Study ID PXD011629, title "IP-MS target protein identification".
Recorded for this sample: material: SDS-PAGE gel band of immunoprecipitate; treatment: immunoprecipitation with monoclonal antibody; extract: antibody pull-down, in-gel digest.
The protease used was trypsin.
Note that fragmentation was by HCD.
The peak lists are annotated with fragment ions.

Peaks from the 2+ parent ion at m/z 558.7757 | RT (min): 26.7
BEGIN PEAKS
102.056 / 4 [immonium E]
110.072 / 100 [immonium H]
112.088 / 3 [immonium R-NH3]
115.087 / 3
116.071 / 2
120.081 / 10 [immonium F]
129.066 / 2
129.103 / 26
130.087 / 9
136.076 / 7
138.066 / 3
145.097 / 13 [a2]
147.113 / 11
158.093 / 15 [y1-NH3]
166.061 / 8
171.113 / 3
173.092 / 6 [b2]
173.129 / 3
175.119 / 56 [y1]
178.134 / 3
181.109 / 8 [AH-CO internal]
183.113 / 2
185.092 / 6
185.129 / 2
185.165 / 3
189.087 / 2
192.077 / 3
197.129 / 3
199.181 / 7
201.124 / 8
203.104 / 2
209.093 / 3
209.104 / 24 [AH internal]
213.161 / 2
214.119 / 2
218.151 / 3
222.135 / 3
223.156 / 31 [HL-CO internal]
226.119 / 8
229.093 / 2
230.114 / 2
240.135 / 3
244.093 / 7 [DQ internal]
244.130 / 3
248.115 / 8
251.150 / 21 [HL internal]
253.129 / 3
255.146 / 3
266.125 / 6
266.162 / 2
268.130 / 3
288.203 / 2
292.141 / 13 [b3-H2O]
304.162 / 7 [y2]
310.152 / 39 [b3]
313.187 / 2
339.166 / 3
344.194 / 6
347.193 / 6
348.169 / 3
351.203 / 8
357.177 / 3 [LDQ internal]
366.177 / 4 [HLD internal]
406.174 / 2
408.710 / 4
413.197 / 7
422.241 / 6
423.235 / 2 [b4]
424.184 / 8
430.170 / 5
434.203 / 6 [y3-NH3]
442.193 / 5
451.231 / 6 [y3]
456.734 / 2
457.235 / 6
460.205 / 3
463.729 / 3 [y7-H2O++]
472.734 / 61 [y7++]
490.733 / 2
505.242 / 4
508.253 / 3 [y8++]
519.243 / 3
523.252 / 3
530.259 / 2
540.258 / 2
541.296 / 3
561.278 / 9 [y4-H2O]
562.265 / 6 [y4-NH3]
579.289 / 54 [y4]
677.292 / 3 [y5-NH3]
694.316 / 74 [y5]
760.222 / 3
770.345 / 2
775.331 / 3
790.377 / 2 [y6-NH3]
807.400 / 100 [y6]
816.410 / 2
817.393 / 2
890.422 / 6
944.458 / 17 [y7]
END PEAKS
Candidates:
* TAHLDQFER (prob. 99%)
Mods: none
Elemental formula: C48H73N15O16
Calculated mass: 1115.5360 Da
Error: +0.8 ppm
From protein: cAMP-dependent protein kinase catalytic subunit alpha (PRKACA, P17612)
Peptide ends: one end was not made by the enzyme
Order not fixed by the main ion series: none